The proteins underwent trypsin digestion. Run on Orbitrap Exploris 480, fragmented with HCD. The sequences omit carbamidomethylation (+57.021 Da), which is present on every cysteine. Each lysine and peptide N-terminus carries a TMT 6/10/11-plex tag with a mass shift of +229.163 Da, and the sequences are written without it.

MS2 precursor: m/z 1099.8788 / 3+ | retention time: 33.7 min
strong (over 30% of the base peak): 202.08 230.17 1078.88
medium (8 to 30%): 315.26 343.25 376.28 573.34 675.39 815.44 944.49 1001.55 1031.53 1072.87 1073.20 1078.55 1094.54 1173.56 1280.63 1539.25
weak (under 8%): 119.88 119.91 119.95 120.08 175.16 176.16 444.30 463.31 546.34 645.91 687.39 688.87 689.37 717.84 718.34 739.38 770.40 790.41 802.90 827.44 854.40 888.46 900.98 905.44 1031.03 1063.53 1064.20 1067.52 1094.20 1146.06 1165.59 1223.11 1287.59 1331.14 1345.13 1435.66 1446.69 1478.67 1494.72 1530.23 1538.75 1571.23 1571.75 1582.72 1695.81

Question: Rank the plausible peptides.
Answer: ITENQENDNFFIYNKDDEM[+15.9949]SK (firm, 99%)

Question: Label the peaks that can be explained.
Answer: immonium F at 120.08, tag ion at 230.17, a1 at 315.26, b1 at 343.25, y1 at 376.28, b2 at 444.30, y2 at 463.31, y3-CH4SO at 546.34, b3 at 573.34, y4-CH4SO at 675.39, b4 at 687.39, y4 at 739.38, y5-CH4SO at 790.41, b5 at 815.44, y5 at 854.40, y6-CH4SO at 905.44, b6 at 944.49, precursor-NH3³⁺ at 1094.20, precursor-NH3³⁺+i at 1094.54, b8 at 1173.56, b9 at 1287.59

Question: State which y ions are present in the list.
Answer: y1, y2, y4 and y5.